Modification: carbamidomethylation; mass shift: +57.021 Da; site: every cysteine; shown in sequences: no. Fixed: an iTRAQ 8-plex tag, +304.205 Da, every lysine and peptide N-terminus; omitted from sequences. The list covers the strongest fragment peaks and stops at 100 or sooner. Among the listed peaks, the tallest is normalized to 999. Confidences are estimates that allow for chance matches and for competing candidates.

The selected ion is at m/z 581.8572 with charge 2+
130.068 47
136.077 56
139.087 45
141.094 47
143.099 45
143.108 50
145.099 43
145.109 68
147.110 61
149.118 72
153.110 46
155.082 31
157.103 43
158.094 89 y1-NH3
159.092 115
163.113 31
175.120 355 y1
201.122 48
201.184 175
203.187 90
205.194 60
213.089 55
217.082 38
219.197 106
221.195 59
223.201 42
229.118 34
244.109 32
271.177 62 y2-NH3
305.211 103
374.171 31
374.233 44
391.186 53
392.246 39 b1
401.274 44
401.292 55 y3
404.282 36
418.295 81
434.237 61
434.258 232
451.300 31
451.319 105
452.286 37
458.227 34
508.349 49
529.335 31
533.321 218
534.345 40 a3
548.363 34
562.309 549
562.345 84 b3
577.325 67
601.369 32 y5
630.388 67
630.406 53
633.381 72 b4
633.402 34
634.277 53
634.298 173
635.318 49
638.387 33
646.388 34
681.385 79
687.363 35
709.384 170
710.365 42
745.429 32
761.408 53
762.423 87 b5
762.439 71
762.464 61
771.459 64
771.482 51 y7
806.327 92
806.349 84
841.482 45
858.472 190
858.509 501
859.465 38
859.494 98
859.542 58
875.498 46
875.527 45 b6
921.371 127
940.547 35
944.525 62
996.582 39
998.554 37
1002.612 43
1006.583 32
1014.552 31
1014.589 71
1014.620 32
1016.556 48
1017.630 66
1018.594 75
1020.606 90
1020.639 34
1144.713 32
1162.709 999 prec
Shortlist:
- SGLAELLR [90%]
Mods: only the fixed ones; Precursor mass error: -2.2 ppm; Cleavages seen: 6 of 7; Protein: PH domain-containing protein (AFAP1L2, A0ABI7W395); Position in protein: 35-42; Organism: Felis catus; Residues the ladder does not order: G2-L3

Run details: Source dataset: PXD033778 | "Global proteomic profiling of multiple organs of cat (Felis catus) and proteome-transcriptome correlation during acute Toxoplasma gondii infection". The sample was obtained from Felis catus. Tissue lysed in urea/thiourea, trypsin digestion, 8-plex iTRAQ labelling, SCX into 20 fractions, nanoLC on C18, TripleTOF 5600 data-dependent acquisition. Conditions of this sample: time: 7 days post-infection. The proteins had been digested by trypsin. Source instrument: TripleTOF 5600.